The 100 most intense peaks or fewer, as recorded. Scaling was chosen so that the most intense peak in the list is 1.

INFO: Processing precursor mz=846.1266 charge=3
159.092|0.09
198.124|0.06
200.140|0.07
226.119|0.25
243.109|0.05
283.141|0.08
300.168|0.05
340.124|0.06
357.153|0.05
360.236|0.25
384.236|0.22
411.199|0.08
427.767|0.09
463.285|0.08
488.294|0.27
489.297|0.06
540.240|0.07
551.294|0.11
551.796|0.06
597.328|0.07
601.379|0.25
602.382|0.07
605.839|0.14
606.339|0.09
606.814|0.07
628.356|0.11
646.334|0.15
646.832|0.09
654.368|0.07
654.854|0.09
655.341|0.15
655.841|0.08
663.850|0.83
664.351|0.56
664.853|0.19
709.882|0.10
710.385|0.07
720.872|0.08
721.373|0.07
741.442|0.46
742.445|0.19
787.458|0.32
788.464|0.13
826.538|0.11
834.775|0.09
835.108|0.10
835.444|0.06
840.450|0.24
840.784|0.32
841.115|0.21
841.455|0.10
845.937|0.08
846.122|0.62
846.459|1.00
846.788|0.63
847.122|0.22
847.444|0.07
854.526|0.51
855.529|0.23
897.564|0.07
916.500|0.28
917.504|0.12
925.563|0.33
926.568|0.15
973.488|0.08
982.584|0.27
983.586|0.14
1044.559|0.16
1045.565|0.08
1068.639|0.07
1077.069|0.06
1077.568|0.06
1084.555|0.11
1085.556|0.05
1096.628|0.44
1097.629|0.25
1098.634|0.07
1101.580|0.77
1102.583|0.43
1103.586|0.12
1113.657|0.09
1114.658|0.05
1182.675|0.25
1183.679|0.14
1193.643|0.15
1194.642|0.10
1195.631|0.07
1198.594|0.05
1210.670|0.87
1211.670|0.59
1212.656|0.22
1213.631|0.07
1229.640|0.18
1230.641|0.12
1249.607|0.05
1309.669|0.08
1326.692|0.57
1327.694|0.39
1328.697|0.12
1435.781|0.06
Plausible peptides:
- NLRPFLIAGNNPQGQEWLQGRK: 0.99
Modifications: none
Theoretical neutral mass: 2535.3459 Da
Precursor mass error: +4.8 ppm
Intensity explained: 92%
Protein: 12S seed storage protein CRB (CRB, P15456)
Position in protein: 180-201
Organism: Arabidopsis thaliana
Neutral mass: 2535.358 Da
Fragment matches:
Imm-W	159.092
internal PQ-CO	198.124
a2	200.140
internal PQ	226.119
internal AGN	243.109
internal PQG	283.141
internal AGNN	357.153
y3	360.236
b3	384.236
internal PQGQ	411.199
b7^2	427.767
b8^2	463.285
y4	488.294
y4 iso1	489.297
internal PQGQE	540.240
y9^2	551.294
y9^2 iso1	551.796
b11-NH3^2	597.328
y5	601.379
y5 iso1	602.382
b11^2	605.839
b11^2 iso1	606.339
y10-NH3^2	606.814
b5	628.356
b12^2	654.368
y11-NH3^2	655.341
y11-NH3^2 iso1	655.841
y11^2	663.850
y11^2 iso1	664.351
y11^2 iso2	664.853
b13-NH3^2	709.882
b13-NH3^2 iso1	710.385
y12^2	720.872
y12^2 iso1	721.373
b6	741.442
b6 iso1	742.445
y6	787.458
y6 iso1	788.464
p-NH3^3	840.450
p-NH3^3 iso1	840.784
p-NH3^3 iso2	841.115
p-NH3^3 iso3	841.455
p^3	846.122
p^3 iso1	846.459
p^3 iso2	846.788
p^3 iso3	847.122
b7	854.526
b7 iso1	855.529
a8	897.564
y7	916.500
y7 iso1	917.504
b8	925.563
b8 iso1	926.568
b9	982.584
b9 iso1	983.586
y8	1044.559
y8 iso1	1045.565
a10	1068.639
y19^2	1077.069
y19^2 iso1	1077.568
y9-NH3	1084.555
y9-NH3 iso1	1085.556
b10	1096.628
b10 iso1	1097.629
b10 iso2	1098.634
y9	1101.580
y9 iso1	1102.583
y9 iso2	1103.586
a11	1182.675
a11 iso1	1183.679
b11-NH3	1193.643
b11-NH3 iso1	1194.642
b21^2	1195.631
b11	1210.670
b11 iso1	1211.670
y10	1229.640
y10 iso1	1230.641
y11-NH3	1309.669
y11	1326.692
y11 iso1	1327.694
y11 iso2	1328.697
b13	1435.781

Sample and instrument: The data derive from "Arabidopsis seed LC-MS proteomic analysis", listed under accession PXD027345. The specimen is from Arabidopsis thaliana. Freeze-dried seeds extracted in Tris/sucrose/KCl/MgCl2 buffer with cycloheximide and chloramphenicol; chloroform/methanol precipitation; tryptic digest; Oasis HLB SPE cleanup; nanoAcquity 2-D UPLC coupled to Q Exactive HF. The protein sample was treated with trypsin for digestion. Measured on Q Exactive HF (HCD).